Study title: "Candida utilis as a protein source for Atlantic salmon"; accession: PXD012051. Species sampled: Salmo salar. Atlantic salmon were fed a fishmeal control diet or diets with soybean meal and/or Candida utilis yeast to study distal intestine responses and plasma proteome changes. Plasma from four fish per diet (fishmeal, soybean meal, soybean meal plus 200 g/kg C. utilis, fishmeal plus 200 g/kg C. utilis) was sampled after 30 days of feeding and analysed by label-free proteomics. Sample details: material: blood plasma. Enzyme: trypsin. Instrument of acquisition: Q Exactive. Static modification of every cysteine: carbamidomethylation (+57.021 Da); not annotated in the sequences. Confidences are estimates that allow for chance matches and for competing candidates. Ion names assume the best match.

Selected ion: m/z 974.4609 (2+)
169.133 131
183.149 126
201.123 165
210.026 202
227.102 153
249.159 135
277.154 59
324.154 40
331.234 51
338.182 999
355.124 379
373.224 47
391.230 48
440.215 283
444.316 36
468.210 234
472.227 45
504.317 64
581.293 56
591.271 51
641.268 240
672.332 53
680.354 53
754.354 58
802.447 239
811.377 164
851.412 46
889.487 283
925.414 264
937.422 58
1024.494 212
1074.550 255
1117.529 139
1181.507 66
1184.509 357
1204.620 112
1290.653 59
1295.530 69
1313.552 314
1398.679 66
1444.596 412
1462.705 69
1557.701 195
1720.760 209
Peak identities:
  249.159 int(YL-CO)
  277.154 int(YL)
  338.182 y2+
  373.224 b3-H2O+
  391.230 b3+
  504.317 b4+
  641.268 y5+
  754.354 y6+
  811.377 y7+
  925.414 y8+
  1024.494 y9+
  1184.509 y10+
  1295.530 y11-H2O+
  1313.552 y11+
  1444.596 y12+
  1557.701 y13+
  1720.760 y14+
Candidate sequences:
* KVYLMECVNGIGMDYR (99%)
PTMs: only the fixed ones | Chemical formula: C84H134N22O25S3 | Calculated monoisotopic mass: 1946.9053 Da | Share of listed intensity explained: 53% | From protein: Plasminogen (plg, A0A1S3S8H0) | Taxon: Salmo salar